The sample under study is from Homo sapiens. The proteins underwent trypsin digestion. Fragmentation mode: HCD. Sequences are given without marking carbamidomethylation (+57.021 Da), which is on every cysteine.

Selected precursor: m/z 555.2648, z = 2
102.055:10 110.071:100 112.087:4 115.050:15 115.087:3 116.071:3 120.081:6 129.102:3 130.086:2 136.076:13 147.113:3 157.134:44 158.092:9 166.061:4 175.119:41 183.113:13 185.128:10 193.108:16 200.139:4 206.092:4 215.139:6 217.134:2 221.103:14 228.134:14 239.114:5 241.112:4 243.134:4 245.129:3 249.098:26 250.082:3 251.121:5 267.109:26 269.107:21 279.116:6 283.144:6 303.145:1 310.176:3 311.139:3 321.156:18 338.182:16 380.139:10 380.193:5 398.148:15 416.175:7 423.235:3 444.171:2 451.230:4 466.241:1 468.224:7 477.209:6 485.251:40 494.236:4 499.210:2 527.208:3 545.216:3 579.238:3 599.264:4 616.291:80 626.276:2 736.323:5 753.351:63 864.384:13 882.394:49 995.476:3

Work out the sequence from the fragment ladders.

The neutral mass calculated from the precursor m/z 555.2648 and charge 2+ is 1108.515 Da.

The y ions, taken from the C-terminus, build up from water plus a proton (19.018):
y1 175.119: +156.101 = R
y2 338.182: +163.063 = Y
y3 485.251: +147.069 = F
y4 616.291: +131.040 = M
y5 753.351: +137.060 = H
y6 882.394: +129.043 = E
y7 995.476: +113.082 = L/I
Going from the last y ion to the whole peptide (MH+): 114.05 = maybe N, or G + G

Here is the b series, read from the N-terminus and starting from a proton (1.007):
b? 115.050: +114.043 = maybe N, or G + G
b? 228.134: +113.084 = L/I
b? 494.236: +266.102 = perhaps E + H (order unknown)

So far the sequence reads [114.043 Da]LEHMFYR, with masses in place of the unread parts. L stands for leucine or isoleucine, which have the same mass.

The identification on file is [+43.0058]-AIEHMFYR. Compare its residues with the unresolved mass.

The gap of 114.043 is [+43.0058]-A, calculated 114.043.
Total: 1108.512 Da calculated, 1108.515 Da from the precursor.

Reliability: 0.99
Annotated peaks: 175.12 y1; 338.18 y2; 485.25 y3; 616.29 y4; 753.35 y5; 882.39 y6; 995.48 y7; 115.05 b1; 228.13 b2; 494.24 b4; 158.09 y1-17; 321.16 y2-17; 468.22 y3-17; 599.26 y4-17; 736.32 y5-17; 864.38 y6-18; 200.14 a2; 466.24 a4; 215.14 int(IE-28); 239.11 int(EH-28); 241.11 int(HM-28); 243.13 int(IE); 249.10 int(EH-18); 251.12 int(MF-28); 267.11 int(EH); 269.11 int(HM); 279.12 int(MF); 283.14 int(FY-28); 311.14 int(FY); 380.14 int(EHM-18); 380.19 int(IEH); 398.15 int(EHM); 416.18 int(HMF); 545.22 int(EHMF); 579.24 int(HMFY); 102.06 immonium E; 110.07 immonium H; 112.09 immonium R-17; 120.08 immonium F; 136.08 immonium Y